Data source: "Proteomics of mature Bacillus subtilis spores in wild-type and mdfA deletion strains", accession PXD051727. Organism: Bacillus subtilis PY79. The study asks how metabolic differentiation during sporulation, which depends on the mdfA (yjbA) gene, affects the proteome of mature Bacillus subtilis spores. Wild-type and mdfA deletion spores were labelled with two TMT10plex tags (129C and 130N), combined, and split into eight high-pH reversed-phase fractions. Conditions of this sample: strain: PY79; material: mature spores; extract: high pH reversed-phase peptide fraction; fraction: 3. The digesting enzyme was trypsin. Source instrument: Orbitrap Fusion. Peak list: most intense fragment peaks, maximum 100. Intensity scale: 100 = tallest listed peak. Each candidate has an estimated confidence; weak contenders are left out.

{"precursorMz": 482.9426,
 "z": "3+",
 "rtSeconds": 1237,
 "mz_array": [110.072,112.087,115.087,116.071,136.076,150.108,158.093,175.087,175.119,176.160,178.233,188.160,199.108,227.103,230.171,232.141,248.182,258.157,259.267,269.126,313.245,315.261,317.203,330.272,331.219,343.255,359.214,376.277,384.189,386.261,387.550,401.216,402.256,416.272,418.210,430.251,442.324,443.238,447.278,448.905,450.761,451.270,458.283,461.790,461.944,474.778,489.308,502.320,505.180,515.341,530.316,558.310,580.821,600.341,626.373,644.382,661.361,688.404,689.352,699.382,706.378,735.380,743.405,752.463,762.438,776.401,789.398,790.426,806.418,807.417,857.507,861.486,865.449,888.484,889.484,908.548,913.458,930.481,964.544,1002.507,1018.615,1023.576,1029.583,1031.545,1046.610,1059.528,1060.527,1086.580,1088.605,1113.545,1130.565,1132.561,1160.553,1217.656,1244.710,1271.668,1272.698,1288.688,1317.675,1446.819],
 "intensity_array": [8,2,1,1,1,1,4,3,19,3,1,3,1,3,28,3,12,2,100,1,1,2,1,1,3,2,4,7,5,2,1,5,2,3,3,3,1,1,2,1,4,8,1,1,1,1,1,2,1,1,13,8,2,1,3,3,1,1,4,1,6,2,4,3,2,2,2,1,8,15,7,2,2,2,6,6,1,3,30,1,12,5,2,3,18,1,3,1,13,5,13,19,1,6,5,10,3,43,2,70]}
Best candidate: [TMT6plex]-EAQMK[TMT6plex]PER
Estimated confidence: 99%
Mods: a TMT 6/10/11-plex tag on the N-terminus and a TMT 6/10/11-plex tag on K5; Formula: C56[13C]8H109N15[15N]2O18S; Calculated monoisotopic mass: 1445.8066 Da; Precursor mass error: -0.5 ppm; Explained intensity: 34%; Bond coverage: 6 of 7; Protein: Spore coat protein S (cotS, P46914); Position in protein: 50-57; Organism: Bacillus subtilis; Neutral mass: 1445.806 Da; Order not shown by the fragments: P6-E7
Fragment annotation: {"y1": 175.12, "y3": 401.22, "y7": 1088.61, "b1": 359.21, "b2": 430.25, "b3": 558.31, "b4": 689.35, "b5": 1046.61, "b7": 1272.70, "y1-17": 158.09, "y3-17": 384.19, "b5-17": 1029.58, "a1": 331.22, "a2": 402.26, "a3": 530.32, "a4": 661.36, "a5": 1018.62, "a7": 1244.71, "prec": 1446.82, "imm R-17": 112.09, "intact tag": 230.17}